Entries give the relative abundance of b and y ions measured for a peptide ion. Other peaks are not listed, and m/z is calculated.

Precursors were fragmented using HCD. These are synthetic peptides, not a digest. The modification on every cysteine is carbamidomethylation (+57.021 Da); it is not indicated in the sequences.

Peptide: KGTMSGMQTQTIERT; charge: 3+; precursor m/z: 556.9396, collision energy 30
120.07 (int. 5) y1; 186.12 (int. 2) b2; 259.65 (int. 2) y4++; 276.17 (int. 13) y2; 287.17 (int. 2) b3
310.17 (int. 2) y5++; 347.16 (int. 4) b7++; 374.20 (int. 2) y6++; 405.21 (int. 37) y3; 411.19 (int. 5) b8++
418.21 (int. 5) b4; 424.73 (int. 2) y7++; 461.71 (int. 15) b9++; 505.24 (int. 5) b5; 518.29 (int. 59) y4
525.74 (int. 1) b10++; 562.27 (int. 41) b6; 576.26 (int. 6) b11++; 619.34 (int. 100) y5; 693.31 (int. 49) b7
747.40 (int. 30) y6; 775.38 (int. 2) b14++; 821.36 (int. 30) b8; 848.45 (int. 22) y7; 922.41 (int. 8) b9
976.51 (int. 2) y8; 1050.47 (int. 3) b10

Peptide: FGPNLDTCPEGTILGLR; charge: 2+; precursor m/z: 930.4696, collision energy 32
175.12 (int. 9) y1; 205.10 (int. 2) b2; 288.20 (int. 2) y2; 302.15 (int. 2) b3; 345.22 (int. 15) y3
416.19 (int. 9) b4; 458.31 (int. 12) y4; 478.28 (int. 2) y9++; 529.28 (int. 11) b5; 558.30 (int. 3) y10++
571.39 (int. 7) y5; 644.30 (int. 7) b6; 672.44 (int. 3) y6; 729.46 (int. 19) y7; 745.35 (int. 3) b7
828.42 (int. 20) y15++; 856.94 (int. 4) y16++; 858.50 (int. 4) y8; 905.38 (int. 3) b8; 955.56 (int. 100) y9
1115.59 (int. 43) y10; 1216.64 (int. 58) y11; 1331.66 (int. 72) y12; 1444.75 (int. 18) y13; 1558.79 (int. 8) y14

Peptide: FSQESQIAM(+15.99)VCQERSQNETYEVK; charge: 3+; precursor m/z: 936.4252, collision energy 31
147.11 (int. 15) y1; 235.11 (int. 18) b2; 246.18 (int. 34) y2; 363.17 (int. 14) b3; 375.22 (int. 12) y3
492.21 (int. 26) b4; 538.29 (int. 16) y4; 579.24 (int. 8) b5; 627.31 (int. 6) y10++; 639.33 (int. 12) y5
691.83 (int. 4) y11++; 707.30 (int. 12) b6; 755.86 (int. 9) y12++; 820.38 (int. 7) b7; 835.88 (int. 32) y13++
882.42 (int. 8) y7; 885.41 (int. 26) y14++; 958.93 (int. 32) y15++; 963.43 (int. 18) b16++; 994.45 (int. 100) y16++
1050.99 (int. 48) y17++; 1115.02 (int. 27) y18++; 1158.53 (int. 53) y19++; 1223.05 (int. 33) y20++; 1330.60 (int. 8) y22++
1331.08 (int. 10) b22++

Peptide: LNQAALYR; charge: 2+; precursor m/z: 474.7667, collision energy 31
175.12 (int. 50) y1; 228.13 (int. 47) b2; 338.18 (int. 32) y2; 356.19 (int. 22) b3; 418.22 (int. 9) y7++
427.23 (int. 7) b4; 451.27 (int. 35) y3; 498.27 (int. 5) b5; 522.30 (int. 89) y4; 593.34 (int. 100) y5
721.40 (int. 83) y6; 835.44 (int. 34) y7

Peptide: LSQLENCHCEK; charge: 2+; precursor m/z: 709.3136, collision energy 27
147.11 (int. 9) y1; 201.12 (int. 8) b2; 276.16 (int. 6) y2; 329.18 (int. 30) b3; 424.16 (int. 1) y6++
436.19 (int. 21) y3; 442.27 (int. 13) b4; 545.23 (int. 14) y8++; 571.31 (int. 7) b5; 573.24 (int. 16) y4
609.26 (int. 44) y9++; 636.26 (int. 2) b10++; 652.77 (int. 100) y10++; 685.35 (int. 2) b6; 733.28 (int. 18) y5
845.38 (int. 2) b7; 847.32 (int. 52) y6; 976.36 (int. 79) y7; 982.44 (int. 10) b8; 1089.45 (int. 67) y8
1142.47 (int. 7) b9; 1217.50 (int. 10) y9; 1271.51 (int. 11) b10; 1304.54 (int. 5) y10

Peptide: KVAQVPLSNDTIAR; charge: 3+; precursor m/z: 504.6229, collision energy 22
175.12 (int. 3) y1; 214.14 (int. 2) b4++; 228.17 (int. 1) b2; 230.65 (int. 1) y4++; 246.16 (int. 11) y2
263.67 (int. 7) b5++; 288.16 (int. 1) y5++; 299.21 (int. 2) b3; 312.20 (int. 56) b6++; 345.18 (int. 7) y6++
359.24 (int. 17) y3; 368.74 (int. 5) b7++; 388.70 (int. 17) y7++; 412.26 (int. 12) b8++; 427.27 (int. 18) b4
460.29 (int. 31) y4; 469.28 (int. 9) b9++; 493.77 (int. 76) y9++; 526.33 (int. 100) b5; 526.79 (int. 7) b10++
543.30 (int. 10) y10++; 575.31 (int. 39) y5; 577.31 (int. 8) b11++; 623.39 (int. 5) b6; 633.86 (int. 1) b12++
642.85 (int. 1) y12++; 689.36 (int. 26) y6; 736.47 (int. 34) b7; 776.39 (int. 51) y7; 823.50 (int. 13) b8
889.47 (int. 9) y8; 986.53 (int. 11) y9; 1052.57 (int. 2) b10

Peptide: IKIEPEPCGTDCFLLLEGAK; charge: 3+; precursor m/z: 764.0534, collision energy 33
147.11 (int. 45) y1; 218.15 (int. 12) y2; 242.19 (int. 17) b2; 275.17 (int. 62) y3; 404.21 (int. 59) y4
484.31 (int. 62) b4; 517.30 (int. 70) y5; 630.38 (int. 100) y6; 710.41 (int. 36) b6; 743.47 (int. 66) y7
790.88 (int. 81) y14++; 887.43 (int. 13) b15++; 1024.51 (int. 16) b9; 1050.57 (int. 46) y9; 1165.59 (int. 46) y10
1266.64 (int. 14) y11; 1323.66 (int. 34) y12